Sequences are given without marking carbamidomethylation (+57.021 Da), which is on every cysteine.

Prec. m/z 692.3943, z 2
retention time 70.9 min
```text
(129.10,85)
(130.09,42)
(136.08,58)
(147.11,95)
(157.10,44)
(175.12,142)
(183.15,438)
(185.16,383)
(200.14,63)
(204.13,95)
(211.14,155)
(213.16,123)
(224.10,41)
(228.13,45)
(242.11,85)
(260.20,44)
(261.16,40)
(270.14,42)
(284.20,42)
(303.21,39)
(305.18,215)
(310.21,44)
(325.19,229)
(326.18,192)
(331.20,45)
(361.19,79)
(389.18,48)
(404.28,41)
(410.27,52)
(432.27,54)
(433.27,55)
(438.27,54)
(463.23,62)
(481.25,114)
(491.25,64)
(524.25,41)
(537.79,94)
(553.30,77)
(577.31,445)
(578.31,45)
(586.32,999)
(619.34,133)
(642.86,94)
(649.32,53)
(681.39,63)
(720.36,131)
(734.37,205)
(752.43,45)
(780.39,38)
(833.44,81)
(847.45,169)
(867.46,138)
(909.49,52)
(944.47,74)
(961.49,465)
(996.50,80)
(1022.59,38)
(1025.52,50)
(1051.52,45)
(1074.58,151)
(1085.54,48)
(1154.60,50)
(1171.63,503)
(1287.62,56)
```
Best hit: VLPLNIDKADTGK, probability 0.99
Modified residues: none
Elemental formula: C61H106N16O20
Calculated mass: 1382.7769 Da
Mass error: -2.1 ppm
Share of listed intensity explained: 73%
Backbone bonds with an ion: 11 of 12
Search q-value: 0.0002
Protein match: Retinoid isomerohydrolase (RPE65, Q16518)
Species: Homo sapiens
Observed mass: 1382.774 Da
Specificity: one end was not made by the enzyme
Stretches of unproven order: A9-D10
Ions assigned:
ion	m/z
y11²⁺	586.32
y11	1171.63
y9	961.49
y11-H2O²⁺	577.31
internal LP-CO	183.15
a2	185.16
internal PLN	325.19
y3	305.18
y7	734.37
y8	847.45
internal LP	211.14
y10	1074.58
y6	619.34
b2	213.16
y9²⁺	481.25
y1	147.11
y2	204.13
y12²⁺	642.86
y10²⁺	537.79
y1-H2O	129.10
internal PLNID	553.30
y9-NH3	944.47
y5	491.25
internal KA	200.14
internal PLNIDK	681.39
b8-H2O²⁺	438.27
y11-NH3	1154.60
internal LN	228.13
b3	310.21
y1-NH3	130.09

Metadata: Source species: Homo sapiens. Sample conditions: material: retinal pigment epithelium, organelle-enriched fraction; clinical group: no AMD (Minnesota Grading System stage 1). Proteolysis: trypsin. MS/MS acquired on Orbitrap Fusion Lumos.